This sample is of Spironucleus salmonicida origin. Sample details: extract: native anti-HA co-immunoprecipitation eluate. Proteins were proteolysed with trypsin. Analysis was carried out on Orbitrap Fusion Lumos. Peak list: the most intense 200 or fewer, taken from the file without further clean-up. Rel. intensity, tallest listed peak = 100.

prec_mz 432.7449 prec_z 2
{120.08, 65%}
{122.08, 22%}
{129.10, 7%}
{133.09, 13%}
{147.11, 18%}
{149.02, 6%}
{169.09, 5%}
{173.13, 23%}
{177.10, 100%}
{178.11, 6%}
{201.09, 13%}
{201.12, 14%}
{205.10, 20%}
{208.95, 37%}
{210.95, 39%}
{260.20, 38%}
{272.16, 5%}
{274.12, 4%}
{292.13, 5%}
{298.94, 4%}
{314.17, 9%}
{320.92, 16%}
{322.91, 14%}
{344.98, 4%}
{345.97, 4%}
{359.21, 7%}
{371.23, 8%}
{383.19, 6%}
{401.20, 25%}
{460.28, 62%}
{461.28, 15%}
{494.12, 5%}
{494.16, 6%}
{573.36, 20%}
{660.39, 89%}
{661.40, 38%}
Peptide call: GFSIAELK [0.99]
Modified residues: none; Monoisotopic mass: 863.4753 Da; Precursor error: -0.0 ppm; Backbone bonds with an ion: 5 of 7; Source protein: Ribosomal protein L13 (SS50377_18978, V6LAZ2); Protein positions: 76-83; Order not shown by the fragments: G1-F2, A5-E6
Identified fragments: 120.08: imm F, 129.10: y1-H2O, 147.11: y1, 173.13: internal-SI-CO, 177.10: a2, 178.11: a2 isotope, 201.09: internal-AE, 201.12: internal-SI, 205.10: b2, 260.20: y2, 272.16: internal-SIA, 274.12: b3-H2O, 292.13: b3, 314.17: internal-IAE, 371.23: y3-H2O, 401.20: internal-SIAE, 460.28: y4, 461.28: y4 isotope, 573.36: y5, 660.39: y6, 661.40: y6 isotope